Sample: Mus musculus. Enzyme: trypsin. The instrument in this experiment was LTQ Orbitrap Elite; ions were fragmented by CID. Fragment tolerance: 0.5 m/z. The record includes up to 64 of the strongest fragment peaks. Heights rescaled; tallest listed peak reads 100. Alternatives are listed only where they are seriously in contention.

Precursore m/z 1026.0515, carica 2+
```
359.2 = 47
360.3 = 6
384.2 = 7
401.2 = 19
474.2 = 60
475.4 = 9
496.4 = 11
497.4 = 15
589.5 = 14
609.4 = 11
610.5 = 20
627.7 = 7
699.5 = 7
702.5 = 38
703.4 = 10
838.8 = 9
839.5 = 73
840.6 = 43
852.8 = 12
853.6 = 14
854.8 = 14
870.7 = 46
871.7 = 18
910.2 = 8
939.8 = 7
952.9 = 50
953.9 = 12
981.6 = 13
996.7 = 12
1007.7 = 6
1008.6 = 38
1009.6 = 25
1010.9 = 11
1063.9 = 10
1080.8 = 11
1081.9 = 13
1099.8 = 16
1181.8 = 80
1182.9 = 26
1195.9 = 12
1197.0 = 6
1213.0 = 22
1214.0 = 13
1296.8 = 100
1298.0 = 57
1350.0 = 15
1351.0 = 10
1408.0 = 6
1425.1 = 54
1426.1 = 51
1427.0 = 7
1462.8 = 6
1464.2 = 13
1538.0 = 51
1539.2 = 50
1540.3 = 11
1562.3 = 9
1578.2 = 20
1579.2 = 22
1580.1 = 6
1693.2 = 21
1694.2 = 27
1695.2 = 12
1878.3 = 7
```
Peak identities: y3 +ALR 359.2, y4 +D 474.2, y5 +D 589.5, y6 +L 702.5, y7 +H 839.5, y8 +L 952.9, y9 +Q 1080.8, y10 +T 1181.8, y11 +D 1296.8, y12 +K 1425.1, y13 +L 1538.0, b4 401.2, b6 +IL 627.7, b8 +KD 870.7, b10 +TQ 1099.8, b11 +L 1213.0, b12 +H 1350.0, b13 +L 1462.8, b14 +D 1578.2, b15 +D 1693.2, y12-NH3 1408.0, b4-NH3 384.2, b5-H2O 496.4, b5-NH3 497.4, b6-H2O 609.4, b6-NH3 610.5, b8-H2O 852.8, b8-NH3 853.6, b10-H2O 1081.9, y3 isotope 360.3, y4 isotope 475.4, y6 isotope 703.4, y7 isotope 840.6, b8 isotope 871.7, y8 isotope 953.9, y10 isotope 1182.9, b11 isotope 1214.0, b12 isotope 1351.0, y12 isotope 1426.1, b14 isotope 1579.2, b15 isotope 1694.2
Best candidate: NTQGILKDTQLHLDDALR (99%)
Elemental formula: C87H147N27O30
Calculated mass: 2050.0807 Da
Precursor mass error: +3.8 ppm
Bonds covered: 12 of 17
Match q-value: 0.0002
Observed mass: 2050.088 Da
Residues the ladder does not order: N1-G4, A16-R18